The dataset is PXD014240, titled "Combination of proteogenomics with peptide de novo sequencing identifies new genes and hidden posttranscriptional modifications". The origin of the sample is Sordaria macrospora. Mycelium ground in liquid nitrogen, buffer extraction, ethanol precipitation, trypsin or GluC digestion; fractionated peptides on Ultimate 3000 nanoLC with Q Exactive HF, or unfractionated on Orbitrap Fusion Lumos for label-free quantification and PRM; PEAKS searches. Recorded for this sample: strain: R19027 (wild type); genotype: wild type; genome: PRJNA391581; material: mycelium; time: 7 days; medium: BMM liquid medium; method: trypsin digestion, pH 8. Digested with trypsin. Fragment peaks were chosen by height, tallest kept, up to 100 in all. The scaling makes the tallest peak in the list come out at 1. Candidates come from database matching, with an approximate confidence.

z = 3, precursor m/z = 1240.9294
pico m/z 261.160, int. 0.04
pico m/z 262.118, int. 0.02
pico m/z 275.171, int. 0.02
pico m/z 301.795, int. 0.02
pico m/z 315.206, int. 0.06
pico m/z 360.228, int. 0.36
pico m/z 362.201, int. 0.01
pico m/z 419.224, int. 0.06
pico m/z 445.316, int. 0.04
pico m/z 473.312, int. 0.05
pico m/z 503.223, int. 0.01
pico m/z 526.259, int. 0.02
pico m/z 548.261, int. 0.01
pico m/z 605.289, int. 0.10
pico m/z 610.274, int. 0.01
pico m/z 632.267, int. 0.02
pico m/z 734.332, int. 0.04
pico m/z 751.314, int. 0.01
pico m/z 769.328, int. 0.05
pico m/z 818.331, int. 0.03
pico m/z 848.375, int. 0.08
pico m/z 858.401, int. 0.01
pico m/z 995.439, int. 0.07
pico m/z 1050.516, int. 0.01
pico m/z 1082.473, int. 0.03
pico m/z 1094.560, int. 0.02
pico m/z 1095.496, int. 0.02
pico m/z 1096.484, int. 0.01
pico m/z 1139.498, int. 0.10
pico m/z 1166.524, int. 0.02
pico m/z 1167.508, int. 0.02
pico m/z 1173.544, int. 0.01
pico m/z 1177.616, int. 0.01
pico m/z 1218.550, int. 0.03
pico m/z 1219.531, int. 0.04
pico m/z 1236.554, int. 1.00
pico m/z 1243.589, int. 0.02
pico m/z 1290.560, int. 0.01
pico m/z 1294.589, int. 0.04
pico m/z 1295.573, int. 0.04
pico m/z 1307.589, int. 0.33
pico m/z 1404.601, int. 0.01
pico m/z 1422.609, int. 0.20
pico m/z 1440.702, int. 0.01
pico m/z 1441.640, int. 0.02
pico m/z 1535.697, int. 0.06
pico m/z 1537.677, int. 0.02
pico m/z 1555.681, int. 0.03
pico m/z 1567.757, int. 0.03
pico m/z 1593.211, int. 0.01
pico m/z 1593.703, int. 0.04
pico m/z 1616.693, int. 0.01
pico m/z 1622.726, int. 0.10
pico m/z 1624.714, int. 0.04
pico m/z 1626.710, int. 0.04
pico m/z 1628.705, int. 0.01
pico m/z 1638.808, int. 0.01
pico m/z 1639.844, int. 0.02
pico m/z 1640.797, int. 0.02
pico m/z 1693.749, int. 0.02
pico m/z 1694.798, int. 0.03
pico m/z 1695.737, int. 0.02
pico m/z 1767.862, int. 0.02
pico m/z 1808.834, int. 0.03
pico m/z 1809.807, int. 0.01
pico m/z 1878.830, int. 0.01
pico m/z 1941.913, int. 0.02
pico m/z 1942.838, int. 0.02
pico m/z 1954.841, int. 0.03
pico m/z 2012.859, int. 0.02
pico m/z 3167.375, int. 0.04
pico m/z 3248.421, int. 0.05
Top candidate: VIFLPATNHTM[+15.9949]PTQAQFNASLDAPGSFNEGEGSGAK
Match confidence: 0.99
Mods: oxidation on M11
Elemental formula: C162H246N44O55S
Precursor error: +3.7 ppm
Bonds covered: 20 of 35
From protein: Band 7 domain-containing protein (SMACR_08263, A0A8S8ZQP6)
Protein positions: 307-342
Taxon: Sordaria macrospora
Observed mass: 3719.766 Da
Fragment annotation: 275.171 (y3), 362.201 (y4), 419.224 (y5), 548.261 (y6), 605.289 (y7), 734.332 (y8), 848.375 (y9), 995.439 (y10), 1082.473 (y11), 1139.498 (y12), 1236.554 (y13), 1307.589 (y14), 1422.609 (y15), 1535.697 (y16), 1622.726 (y17), 1693.749 (y18), 1954.841 (y20), 3248.421 (y32), 1624.714 (y32²⁺), 360.228 (b3), 473.312 (b4), 1638.808 (b15), 1218.550 (y13-H2O), 1219.531 (y13-NH3), 610.274 (y13-NH3²⁺), 1290.560 (y14-NH3), 1404.601 (y15-H2O), 445.316 (a4), 261.160 (int IF), 262.118 (int FN), 503.223 (int PGSFN), 526.259 (int PTQAQ), 632.267 (int PGSFNE)